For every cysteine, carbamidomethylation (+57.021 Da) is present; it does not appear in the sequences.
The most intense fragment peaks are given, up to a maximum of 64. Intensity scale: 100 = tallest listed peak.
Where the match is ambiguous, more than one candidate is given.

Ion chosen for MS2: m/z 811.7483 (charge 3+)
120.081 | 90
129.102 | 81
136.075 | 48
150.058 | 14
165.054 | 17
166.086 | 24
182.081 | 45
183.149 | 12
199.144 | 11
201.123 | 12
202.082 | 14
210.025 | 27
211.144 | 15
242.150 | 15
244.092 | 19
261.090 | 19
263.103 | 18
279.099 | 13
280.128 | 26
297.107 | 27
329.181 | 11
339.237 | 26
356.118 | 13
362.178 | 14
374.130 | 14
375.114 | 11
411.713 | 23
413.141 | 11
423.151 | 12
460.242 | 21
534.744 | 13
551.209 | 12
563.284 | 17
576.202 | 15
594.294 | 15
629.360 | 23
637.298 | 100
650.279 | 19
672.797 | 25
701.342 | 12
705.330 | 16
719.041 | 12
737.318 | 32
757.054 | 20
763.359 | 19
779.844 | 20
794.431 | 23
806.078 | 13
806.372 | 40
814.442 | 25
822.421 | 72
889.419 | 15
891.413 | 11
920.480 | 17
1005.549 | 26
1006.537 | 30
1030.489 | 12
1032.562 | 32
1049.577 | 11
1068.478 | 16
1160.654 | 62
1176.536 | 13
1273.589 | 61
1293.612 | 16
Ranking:
#1 HRSGSPTVPIKPPCIPN(+0.98)GKENF, highly likely, 90%
Modified residues: deamidation on N17 | Chemical formula: C107H169N31O32S | Mass error: -1.6 ppm | Matched intensity: 52% | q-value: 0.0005 | Observed mass: 2432.223 Da | Order taken from the database: H1-T7, P13-I15, P16-N17, G18-E20
What each peak is:
166.086: y1
280.128: y2
594.294: y5
806.372: y7
1176.536: y10
1273.589: y11
637.298: y11^2+
701.342: y12^2+
362.178: b7^2+
822.421: b8
411.713: b8^2+
460.242: b9^2+
1032.562: b10
1160.654: b11
629.360: b12^2+
814.442: b15^2+
920.480: b17^2+
263.103: y2-NH3
794.431: a8
806.078: precursor-NH3^3+
183.149: internal PI-CO
201.123: internal TV
211.144: internal PI
244.092: internal EN
339.237: internal PIK
120.081: immonium F

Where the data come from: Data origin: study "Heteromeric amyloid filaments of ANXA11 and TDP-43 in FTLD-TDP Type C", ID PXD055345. The material is from Homo sapiens. Recorded for this sample: material: prefrontal cortex, sarkosyl-insoluble filament extract; clinical group: FTLD-TDP type C; extract: sarkosyl-insoluble, chymotrypsin digest; fraction: 1. Proteins were subjected to digestion with chymotrypsin. For these measurements the instrument was Q Exactive Plus and fragmentation was done by HCD.